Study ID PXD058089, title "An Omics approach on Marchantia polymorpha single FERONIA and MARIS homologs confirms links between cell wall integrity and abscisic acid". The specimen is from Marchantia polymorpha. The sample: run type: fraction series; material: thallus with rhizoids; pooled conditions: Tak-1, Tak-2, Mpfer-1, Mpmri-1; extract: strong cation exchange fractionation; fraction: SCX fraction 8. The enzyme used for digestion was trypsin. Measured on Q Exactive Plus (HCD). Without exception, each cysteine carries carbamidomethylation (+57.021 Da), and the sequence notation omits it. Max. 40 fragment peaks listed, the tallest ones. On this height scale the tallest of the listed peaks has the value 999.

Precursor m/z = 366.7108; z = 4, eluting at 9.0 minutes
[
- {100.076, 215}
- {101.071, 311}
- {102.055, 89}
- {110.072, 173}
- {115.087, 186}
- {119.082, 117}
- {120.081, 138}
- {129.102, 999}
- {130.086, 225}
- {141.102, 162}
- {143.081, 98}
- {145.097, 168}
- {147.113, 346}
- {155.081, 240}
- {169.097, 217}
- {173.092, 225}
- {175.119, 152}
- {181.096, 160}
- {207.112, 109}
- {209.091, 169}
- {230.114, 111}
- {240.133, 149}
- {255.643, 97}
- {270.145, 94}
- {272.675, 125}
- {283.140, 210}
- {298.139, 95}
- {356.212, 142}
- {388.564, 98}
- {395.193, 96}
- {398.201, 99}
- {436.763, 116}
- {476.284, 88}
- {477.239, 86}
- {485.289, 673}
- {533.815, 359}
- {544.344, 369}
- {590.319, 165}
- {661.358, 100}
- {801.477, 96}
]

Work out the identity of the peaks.
y1 = 147.113 | y5 = 544.344 | y5++ = 272.675 | y7 = 801.477 | y8++ = 436.763 | y9++ = 485.289 | y10++ = 533.815 | y10+++ = 356.212 | y11+++ = 388.564 | b2 = 173.092 | b4 = 398.201 | y1-H2O = 129.102 | y1-NH3 = 130.086 | y9-H2O++ = 476.284 | b2-H2O = 155.081 | b3-H2O = 283.140 | a2 = 145.097 | int(PA-CO) = 141.102 | int(PA) = 169.097 | int(TQ) = 230.114 | int(PAT) = 270.145 | int(PAE) = 298.139 | int(PPAE) = 395.193 | Imm-Q = 101.071 | Imm-E = 102.055

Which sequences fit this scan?
* ATQPPPAEKPATKK, 99%

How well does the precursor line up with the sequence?
The calculated m/z is 366.7109, so the error is -0.2 ppm.

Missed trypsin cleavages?
Count: 1. Location: after K13.

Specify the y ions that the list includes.
y1, y5, y7, y8, y9, y10 and y11.

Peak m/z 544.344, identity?
m/z 544.344 is assigned as y5, that is, the last 5 residues (PATKK), charge 1+.